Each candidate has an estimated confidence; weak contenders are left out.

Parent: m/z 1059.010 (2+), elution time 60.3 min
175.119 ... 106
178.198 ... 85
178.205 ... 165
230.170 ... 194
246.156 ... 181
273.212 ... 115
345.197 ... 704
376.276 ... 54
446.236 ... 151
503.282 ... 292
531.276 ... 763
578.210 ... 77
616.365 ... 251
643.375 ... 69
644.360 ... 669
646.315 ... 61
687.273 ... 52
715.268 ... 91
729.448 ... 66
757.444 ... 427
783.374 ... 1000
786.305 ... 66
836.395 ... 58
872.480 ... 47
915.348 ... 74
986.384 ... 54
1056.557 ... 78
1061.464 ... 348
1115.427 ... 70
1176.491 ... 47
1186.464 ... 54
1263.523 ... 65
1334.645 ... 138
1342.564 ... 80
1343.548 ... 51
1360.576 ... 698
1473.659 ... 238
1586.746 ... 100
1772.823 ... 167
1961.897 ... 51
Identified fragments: y(1) 175.119, y(2) 246.156, y(4) 446.236, y(6) 646.315, y(7) 783.374, y(9) 1061.464, y(10) 1176.491, y(11) 1263.523, y(12) 1360.576, y(13) 1473.659, y(14) 1586.746, y(15) 1772.823, b(1) 345.197, b(2) 531.276, b(3) 644.360, b(4) 757.444, b(7) 1056.557, b(9) 1334.645, b(12)++ 836.395, y(12)-H2O 1342.564, y(12)-NH3 1343.548, a(2) 503.282, a(3) 616.365, a(4) 729.448, internal-PSDYD 578.210, internal-PSDYDH 715.268, cleaved tag 230.170
First choice: [TMT6plex]-DWILPSDYDHAEAEAR (very strong, 99%)
Elemental formula: C91[13C]4H138N23[15N]O31 | Theoretical neutral mass: 2116.0064 Da | Stretches of unproven order: Y8-D9, A11-E12, A13-E14

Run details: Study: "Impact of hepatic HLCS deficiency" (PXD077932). The biological source of the sample is Mus musculus. The sample: run type: fraction series; material: liver; genotype: Hlcs floxed; time: 24 h fasted; tmt mix: eGFP-injected control and iCre-injected Hlcs liver knockout; fraction: 15. Digestion: trypsin. The spectra come from Orbitrap Fusion Lumos, and fragmentation was by HCD.